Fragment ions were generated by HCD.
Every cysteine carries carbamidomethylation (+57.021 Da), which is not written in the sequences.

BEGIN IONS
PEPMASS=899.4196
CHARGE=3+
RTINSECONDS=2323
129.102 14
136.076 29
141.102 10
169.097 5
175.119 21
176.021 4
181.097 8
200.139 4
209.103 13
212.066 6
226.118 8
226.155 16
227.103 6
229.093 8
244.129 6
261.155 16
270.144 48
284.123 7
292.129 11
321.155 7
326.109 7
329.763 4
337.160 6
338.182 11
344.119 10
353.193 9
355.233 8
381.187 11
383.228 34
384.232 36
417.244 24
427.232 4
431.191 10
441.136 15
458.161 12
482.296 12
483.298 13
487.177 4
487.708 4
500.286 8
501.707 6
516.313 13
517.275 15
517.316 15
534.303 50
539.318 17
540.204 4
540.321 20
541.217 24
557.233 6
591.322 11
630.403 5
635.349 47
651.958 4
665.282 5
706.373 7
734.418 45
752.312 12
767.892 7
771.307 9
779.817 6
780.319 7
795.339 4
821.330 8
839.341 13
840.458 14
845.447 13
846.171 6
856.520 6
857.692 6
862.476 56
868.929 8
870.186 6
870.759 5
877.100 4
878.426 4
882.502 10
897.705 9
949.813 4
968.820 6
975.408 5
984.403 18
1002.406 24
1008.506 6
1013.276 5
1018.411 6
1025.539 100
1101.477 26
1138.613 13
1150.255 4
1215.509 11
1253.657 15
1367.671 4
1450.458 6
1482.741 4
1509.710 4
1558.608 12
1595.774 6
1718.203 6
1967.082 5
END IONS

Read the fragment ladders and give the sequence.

Neutral mass 2695.237 Da (precursor m/z 899.4196, 3+).

From the C-terminus, the y series, with water plus one proton (19.018) as its origin:
y1 175.119: +156.101 = R
y2 338.182: +163.063 = Y
y4 534.303: +196.121 = a gap, perhaps P + V
y5 635.349: +101.046 = T
y6 734.418: +99.069 = V
y7 862.476: +128.058 = Q
y8 1025.539: +163.063 = Y
y9 1138.613: +113.074 = L/I
y10 1253.657: +115.044 = D
y(n) 1595.774: +342.117 = an unresolved gap
Taking the last y ion from MH+ leaves 1100.47 = an unresolved gap

With a proton (1.007) as the starting point, the b ladder from the N-terminus reads:
b(n) 244.129: +243.122 = a gap, perhaps D + K, or R + S
b(n) 381.187: +137.058 = H
b(n) 541.217: +160.030 = C(+57.02)
b(n) 752.312: +211.095 = a gap, perhaps N + P
b(n) 839.341: +87.029 = S
b(n) 1002.406: +163.065 = Y
b(n) 1101.477: +99.071 = V
b(n) 1215.509: +114.032 = N

Across the two ladders, b 1215.509 to the complement of y 1253.657: 228.09 = a gap, perhaps M + P, or N + N

From these steps alone: <gap 243.122>HC<gap 211.095>SYVN<gap 228.09>DLYQVT<gap 196.121>YR. Read L as L or I.

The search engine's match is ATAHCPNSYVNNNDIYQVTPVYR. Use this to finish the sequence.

243.122 = ATA (calculated 243.122)
211.095 = PN (calculated 211.096)
228.09 = NN (calculated 228.086)
196.121 = PV (calculated 196.121)
Its calculated mass is 2695.245 Da, and the precursor gives 2695.237.

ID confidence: 99%
Peak assignments:
1025.539	y(8)
862.476	y(7)
534.303	y(4)
635.349	y(5)
734.418	y(6)
136.076	Imm-Y
1101.477	b(10)
541.217	b(5)
1002.406	b(9)
175.119	y(1)
984.403	b(9)-18
517.275	y(4)-17
1253.657	y(10)
839.341	b(8)
1138.613	y(9)
209.103	AH internal
845.447	y(7)-17
752.312	b(7)
458.161	NNND internal
338.182	y(2)
381.187	b(4)
292.129	YQ internal
1215.509	b(11)
344.119	NND internal
771.307	b(14)-17^2
353.193	a(4)
226.118	b(3)-18
229.093	NN internal
821.330	b(8)-18
321.155	y(2)-17
780.319	b(14)^2 13C
1008.506	y(8)-17
779.817	b(14)^2
1595.774	y(13)
244.129	b(3)
501.707	b(9)^2
665.282	b(12)^2